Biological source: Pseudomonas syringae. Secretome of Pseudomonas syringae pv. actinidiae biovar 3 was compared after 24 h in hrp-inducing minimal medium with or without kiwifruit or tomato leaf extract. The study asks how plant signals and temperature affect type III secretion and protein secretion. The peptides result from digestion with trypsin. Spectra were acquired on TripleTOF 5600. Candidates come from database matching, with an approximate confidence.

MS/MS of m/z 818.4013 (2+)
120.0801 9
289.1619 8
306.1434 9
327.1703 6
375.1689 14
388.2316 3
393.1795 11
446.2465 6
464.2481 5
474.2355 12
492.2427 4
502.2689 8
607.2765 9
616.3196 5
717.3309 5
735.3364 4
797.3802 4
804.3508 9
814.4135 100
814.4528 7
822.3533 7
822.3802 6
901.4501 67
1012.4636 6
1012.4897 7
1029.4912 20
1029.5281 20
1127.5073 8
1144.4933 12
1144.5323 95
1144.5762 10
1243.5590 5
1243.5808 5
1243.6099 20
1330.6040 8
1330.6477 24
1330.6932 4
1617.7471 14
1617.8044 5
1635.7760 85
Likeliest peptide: TGFSVDQSPTNNVNR
ID confidence: very high
Explained intensity: 84% | Stretches of unproven order: T1-F3, P9-T10, N14-R15
Assigned peaks: 120.0801 imm F | 289.1619 y(2)+ | 306.1434 b(3)+ | 375.1689 b(4)-H2O+ | 388.2316 y(3)+ | 393.1795 b(4)+ | 464.2481 a(5)+ | 474.2355 b(5)-H2O+ | 492.2427 b(5)+ | 502.2689 y(4)+ | 607.2765 b(6)+ | 616.3196 y(5)+ | 717.3309 b(7)-H2O+ | 735.3364 b(7)+ | 797.3802 y(7)-NH3+ | 804.3508 b(8)-H2O+ | 814.4135 y(7)+ | 822.3533 b(8)+ | 901.4501 y(8)+ | 1012.4897 y(9)-NH3+ | 1029.4912 y(9)+ | 1127.5073 y(10)-NH3+ | 1144.5323 y(10)+ | 1243.6099 y(11)+ | 1330.6040 b(13)-NH3+ | 1330.6477 y(12)+ | 1635.7760 prec+